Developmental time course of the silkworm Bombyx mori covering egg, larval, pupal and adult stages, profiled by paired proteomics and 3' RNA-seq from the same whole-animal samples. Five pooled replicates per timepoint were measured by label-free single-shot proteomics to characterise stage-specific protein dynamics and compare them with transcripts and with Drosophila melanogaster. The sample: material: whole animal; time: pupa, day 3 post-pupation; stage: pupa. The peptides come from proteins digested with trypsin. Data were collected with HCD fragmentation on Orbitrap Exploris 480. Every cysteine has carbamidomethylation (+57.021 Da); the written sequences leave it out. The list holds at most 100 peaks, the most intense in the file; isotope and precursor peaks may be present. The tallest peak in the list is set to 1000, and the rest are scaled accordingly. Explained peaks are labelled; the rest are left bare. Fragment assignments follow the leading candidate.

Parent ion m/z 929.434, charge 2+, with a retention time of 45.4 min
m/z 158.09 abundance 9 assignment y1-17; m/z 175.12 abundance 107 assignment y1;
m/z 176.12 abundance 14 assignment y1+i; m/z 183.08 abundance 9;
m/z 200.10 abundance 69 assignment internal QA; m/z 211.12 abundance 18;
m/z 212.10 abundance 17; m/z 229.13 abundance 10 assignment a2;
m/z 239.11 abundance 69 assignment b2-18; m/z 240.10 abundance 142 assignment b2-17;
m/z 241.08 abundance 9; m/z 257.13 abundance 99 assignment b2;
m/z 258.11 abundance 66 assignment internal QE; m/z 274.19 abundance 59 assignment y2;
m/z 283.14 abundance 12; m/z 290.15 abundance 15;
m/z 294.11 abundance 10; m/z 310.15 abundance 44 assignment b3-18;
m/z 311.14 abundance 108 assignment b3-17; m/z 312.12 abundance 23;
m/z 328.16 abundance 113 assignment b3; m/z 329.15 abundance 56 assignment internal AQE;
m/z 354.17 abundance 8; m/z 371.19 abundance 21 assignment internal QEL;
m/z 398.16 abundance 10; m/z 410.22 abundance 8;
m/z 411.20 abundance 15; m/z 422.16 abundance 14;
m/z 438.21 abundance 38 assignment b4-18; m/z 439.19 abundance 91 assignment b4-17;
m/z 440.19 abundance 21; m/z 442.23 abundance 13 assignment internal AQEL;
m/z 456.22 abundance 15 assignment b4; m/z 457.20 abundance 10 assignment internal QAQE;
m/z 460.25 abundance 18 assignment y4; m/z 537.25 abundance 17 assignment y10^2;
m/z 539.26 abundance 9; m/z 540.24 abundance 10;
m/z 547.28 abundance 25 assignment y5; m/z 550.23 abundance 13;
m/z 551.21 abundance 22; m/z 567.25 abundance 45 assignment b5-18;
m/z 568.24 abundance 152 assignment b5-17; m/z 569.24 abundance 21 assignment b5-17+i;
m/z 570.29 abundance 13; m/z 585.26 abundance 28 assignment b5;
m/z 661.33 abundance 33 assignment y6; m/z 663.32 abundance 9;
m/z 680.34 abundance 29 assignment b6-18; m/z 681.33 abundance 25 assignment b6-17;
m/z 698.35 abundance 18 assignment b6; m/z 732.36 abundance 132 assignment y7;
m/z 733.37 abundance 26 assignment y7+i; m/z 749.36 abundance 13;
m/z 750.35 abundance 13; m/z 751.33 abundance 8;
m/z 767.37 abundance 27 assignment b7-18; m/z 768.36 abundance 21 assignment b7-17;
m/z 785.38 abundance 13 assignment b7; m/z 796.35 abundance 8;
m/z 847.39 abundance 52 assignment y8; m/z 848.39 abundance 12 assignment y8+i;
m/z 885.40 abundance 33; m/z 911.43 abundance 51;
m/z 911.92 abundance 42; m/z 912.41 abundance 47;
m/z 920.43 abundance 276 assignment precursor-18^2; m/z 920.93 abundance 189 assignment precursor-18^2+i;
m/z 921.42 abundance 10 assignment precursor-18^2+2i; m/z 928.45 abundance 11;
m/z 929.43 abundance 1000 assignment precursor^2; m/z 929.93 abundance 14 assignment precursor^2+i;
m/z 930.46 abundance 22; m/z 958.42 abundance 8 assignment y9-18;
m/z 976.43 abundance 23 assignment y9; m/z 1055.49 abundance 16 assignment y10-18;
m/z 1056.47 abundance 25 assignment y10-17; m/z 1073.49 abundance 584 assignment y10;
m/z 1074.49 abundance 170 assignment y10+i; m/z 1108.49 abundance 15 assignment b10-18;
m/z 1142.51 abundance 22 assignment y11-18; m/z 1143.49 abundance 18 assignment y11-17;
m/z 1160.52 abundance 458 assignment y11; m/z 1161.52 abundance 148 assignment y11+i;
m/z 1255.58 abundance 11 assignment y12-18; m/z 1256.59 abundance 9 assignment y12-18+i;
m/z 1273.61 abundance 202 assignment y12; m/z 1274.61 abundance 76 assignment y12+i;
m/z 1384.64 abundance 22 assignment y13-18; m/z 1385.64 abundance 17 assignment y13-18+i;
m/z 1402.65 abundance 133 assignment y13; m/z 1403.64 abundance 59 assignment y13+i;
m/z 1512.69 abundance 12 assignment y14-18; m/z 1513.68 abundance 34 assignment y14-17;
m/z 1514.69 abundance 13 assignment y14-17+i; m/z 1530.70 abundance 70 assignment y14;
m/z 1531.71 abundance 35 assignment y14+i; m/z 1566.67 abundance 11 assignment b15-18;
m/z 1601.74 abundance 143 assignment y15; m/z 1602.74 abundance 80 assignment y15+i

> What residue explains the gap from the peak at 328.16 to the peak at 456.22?
The peaks are 128.06 apart, matching glutamine (Q) with residue mass 128.06.

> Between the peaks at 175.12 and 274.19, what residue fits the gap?
A gap of 99.07 fits valine (V), residue mass 99.07.

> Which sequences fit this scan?
QQAQELSPEDANSGEVR, 0.99

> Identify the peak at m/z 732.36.
It is y7 at m/z 732.36: the last 7 residues (ANSGEVR), charge 1+.